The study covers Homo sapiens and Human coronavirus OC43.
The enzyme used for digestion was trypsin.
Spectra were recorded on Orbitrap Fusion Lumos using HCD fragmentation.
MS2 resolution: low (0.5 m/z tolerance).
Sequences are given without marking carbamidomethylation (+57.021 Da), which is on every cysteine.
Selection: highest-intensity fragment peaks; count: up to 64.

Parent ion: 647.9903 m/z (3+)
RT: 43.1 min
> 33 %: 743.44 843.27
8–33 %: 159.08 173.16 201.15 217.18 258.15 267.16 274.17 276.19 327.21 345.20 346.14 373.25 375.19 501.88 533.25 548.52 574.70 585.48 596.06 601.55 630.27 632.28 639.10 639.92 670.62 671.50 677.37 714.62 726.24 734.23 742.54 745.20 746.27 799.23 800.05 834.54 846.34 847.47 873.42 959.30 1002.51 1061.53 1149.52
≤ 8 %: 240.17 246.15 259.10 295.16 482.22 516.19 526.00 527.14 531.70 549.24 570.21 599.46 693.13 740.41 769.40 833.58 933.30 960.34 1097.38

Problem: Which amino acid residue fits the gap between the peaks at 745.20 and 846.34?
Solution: They sit 101.14 apart, and that matches threonine (T) (residue mass 101.05).

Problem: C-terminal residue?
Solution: K, lysine.

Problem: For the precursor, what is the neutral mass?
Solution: Subtract 1.00728 from the m/z and multiply the result by 3: 1940.949 Da.

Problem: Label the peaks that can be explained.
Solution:
ion	m/z
y2	276.19
y4	533.25
y4++	267.16
y6	745.20
y6++	373.25
y7	846.34
y8	959.30
y12++	714.62
y14++	799.23
y15++	843.27
b4	345.20
b12++	599.46
b15++	769.40
y4-NH3	516.19
y5-H2O	630.27
b3-H2O	240.17
b4-H2O	327.21
b3 or y2-H2O	258.15
y6 13C	746.27
y7 13C	847.47

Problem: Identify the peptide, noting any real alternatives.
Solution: SGISLGSPFHLTPDQEEK (99%)

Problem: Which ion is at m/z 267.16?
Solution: The signal at m/z 267.16 corresponds to y4++, namely the last 4 residues (QEEK), charge 2+.

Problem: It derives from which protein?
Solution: Adenomatous polyposis coli protein (APC, P25054, Homo sapiens), residues 2140 to 2157.

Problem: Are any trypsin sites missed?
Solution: Missed sites: 0.